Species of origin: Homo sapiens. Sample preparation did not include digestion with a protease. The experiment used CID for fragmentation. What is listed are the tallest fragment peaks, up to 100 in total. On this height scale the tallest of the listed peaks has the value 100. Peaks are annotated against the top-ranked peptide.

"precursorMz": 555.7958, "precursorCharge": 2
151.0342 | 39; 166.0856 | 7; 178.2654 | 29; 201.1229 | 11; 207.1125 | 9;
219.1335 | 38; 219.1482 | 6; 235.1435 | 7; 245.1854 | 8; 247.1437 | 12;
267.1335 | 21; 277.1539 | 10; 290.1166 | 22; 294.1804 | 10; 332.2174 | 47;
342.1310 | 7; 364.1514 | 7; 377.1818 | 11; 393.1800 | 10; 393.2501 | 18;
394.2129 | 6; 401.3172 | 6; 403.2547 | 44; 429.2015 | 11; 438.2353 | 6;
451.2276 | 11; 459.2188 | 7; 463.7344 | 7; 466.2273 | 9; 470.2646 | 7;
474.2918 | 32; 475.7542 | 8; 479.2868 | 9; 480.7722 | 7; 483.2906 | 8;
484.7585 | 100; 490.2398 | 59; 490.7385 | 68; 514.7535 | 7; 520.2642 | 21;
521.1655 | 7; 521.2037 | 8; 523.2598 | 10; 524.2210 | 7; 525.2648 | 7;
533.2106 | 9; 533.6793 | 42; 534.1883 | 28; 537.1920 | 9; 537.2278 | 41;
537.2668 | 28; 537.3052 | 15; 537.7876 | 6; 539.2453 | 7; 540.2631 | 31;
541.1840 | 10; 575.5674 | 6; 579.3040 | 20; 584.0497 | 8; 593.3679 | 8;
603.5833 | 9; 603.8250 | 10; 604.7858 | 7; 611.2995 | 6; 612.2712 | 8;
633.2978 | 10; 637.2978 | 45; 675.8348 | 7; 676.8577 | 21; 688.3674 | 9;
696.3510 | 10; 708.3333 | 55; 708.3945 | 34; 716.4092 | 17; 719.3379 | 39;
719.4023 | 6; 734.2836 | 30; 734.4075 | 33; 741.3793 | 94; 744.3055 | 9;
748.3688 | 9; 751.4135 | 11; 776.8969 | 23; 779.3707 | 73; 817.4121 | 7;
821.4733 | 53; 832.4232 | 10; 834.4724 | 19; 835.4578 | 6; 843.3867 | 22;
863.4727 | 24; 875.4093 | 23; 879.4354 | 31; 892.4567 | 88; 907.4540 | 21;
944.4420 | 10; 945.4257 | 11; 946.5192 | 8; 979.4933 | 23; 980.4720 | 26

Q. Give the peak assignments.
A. y2 +SI at 219.1335; y3 +L at 332.2174; y4 +A at 403.2547; y5 +A at 474.2918; y7 +PY at 734.4075; b3 +VYN at 377.1818; b5 +PY at 637.2978; b6 +A at 708.3333; b7 +A at 779.3707; b8 +L at 892.4567; b9 +S at 979.4933; y2-H2O at 201.1229; a2 at 235.1435

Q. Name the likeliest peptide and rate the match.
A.
* VYNPYAALSI - secure, 99%
Apparently also in the isolation window: NYQVQFVTL, charge 2, m/z 556.29; its peaks: y4 at 479.2868; b5 at 633.2978; y7 at 834.4724; b7 at 879.4354